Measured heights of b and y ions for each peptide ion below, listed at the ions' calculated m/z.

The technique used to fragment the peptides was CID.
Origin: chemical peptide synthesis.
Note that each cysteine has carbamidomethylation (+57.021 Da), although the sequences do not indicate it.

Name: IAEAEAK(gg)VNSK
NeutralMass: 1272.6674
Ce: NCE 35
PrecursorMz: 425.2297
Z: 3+
ms2:
  147.113: 4  # y1
  185.128: 48  # b2
  224.132: 1  # y4^2
  234.145: 10  # y2
  314.171: 15  # b3
  345.201: 24  # y5^2
  348.188: 36  # y3
  380.719: 54  # y6^2
  385.208: 8  # b4
  414.217: 31  # b7^2
  445.241: 10  # y7^2
  447.256: 59  # y4
  463.751: 4  # b8^2
  480.759: 49  # y8^2
  514.251: 13  # b5
  520.772: 3  # b9^2
  545.280: 95  # y9^2
  564.288: 8  # b10^2
  580.799: 100  # y10^2
  585.288: 10  # b6
  689.394: 8  # y5
  760.431: 7  # y6
  827.426: 1  # b7
  889.474: 3  # y7
  960.511: 1  # y8

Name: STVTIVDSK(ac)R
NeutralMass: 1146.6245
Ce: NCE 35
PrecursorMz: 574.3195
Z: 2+
ms2:
  175.119: 1  # y1
  189.087: 2  # b2
  288.155: 2  # b3
  345.224: 7  # y2
  389.203: 9  # b4
  430.745: 1  # y7^2
  432.257: 14  # y3
  480.280: 14  # y8^2
  487.264: 37  # b9^2
  502.287: 23  # b5
  547.283: 47  # y4
  601.356: 12  # b6
  646.352: 100  # y5
  716.383: 7  # b7
  759.436: 18  # y6
  803.415: 13  # b8
  860.484: 29  # y7
  959.552: 4  # y8
  973.520: 5  # b9

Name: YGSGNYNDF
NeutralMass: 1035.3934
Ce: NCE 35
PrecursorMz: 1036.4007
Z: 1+
ms2:
  395.156: 1  # y3
  479.188: 11  # b5
  558.219: 6  # y4
  642.252: 21  # b6
  672.262: 6  # y5
  729.284: 8  # y6
  756.295: 22  # b7
  816.316: 20  # y7
  871.322: 100  # b8
  873.337: 7  # y8